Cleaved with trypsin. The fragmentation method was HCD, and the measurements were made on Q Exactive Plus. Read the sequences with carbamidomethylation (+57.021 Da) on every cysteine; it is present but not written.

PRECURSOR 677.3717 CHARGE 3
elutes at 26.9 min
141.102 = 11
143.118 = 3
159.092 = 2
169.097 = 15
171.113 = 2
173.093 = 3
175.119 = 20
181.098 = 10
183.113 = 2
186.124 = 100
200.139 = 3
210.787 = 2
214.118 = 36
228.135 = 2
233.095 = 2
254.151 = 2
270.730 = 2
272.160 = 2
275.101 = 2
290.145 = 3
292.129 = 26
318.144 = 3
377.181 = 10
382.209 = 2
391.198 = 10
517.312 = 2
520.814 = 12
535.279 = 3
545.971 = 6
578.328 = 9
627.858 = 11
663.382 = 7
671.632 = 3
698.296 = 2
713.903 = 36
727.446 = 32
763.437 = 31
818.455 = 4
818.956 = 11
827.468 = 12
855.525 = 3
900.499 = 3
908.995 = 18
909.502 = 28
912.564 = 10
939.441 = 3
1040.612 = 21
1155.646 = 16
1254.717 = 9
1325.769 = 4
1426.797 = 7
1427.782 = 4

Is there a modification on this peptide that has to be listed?
No modification to report.

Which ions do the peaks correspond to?
175.119 = y1+ | 290.145 = y2+ | 517.312 = y4+ | 727.446 = y6+ | 912.564 = y8+ | 1040.612 = y10+ | 520.814 = y10++ | 1155.646 = y11+ | 578.328 = y11++ | 1254.717 = y12+ | 627.858 = y12++ | 663.382 = y13++ | 1426.797 = y14+ | 713.903 = y14++ | 763.437 = y15++ | 827.468 = y16++ | 908.995 = y17++ | 214.118 = b2+ | 377.181 = b3+ | 818.455 = y16-H2O++ | 818.956 = y16-NH3++ | 186.124 = a2+ | 143.118 = internal AV-CO | 171.113 = internal AV | 173.093 = internal TA | 200.139 = internal QV-CO | 228.135 = internal QV | 254.151 = internal VTA-H2O | 272.160 = internal VTA | 292.129 = internal YQ | 391.198 = internal VYQ | 909.502 = y17++ M+1

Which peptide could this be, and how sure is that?
1. NVYQVTAVDGAGKPLKVDR | almost certain

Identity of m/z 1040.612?
The signal at m/z 1040.612 is annotated y10+: the last 10 residues (GAGKPLKVDR), charge 1+.

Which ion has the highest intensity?
m/z 186.124 represents a2+, namely the first 2 residues (NV), charge 1+, minus CO.

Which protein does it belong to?
M61 glycyl aminopeptidase (CCNA_02622, A0A0H3CCL1), residues 78 to 96.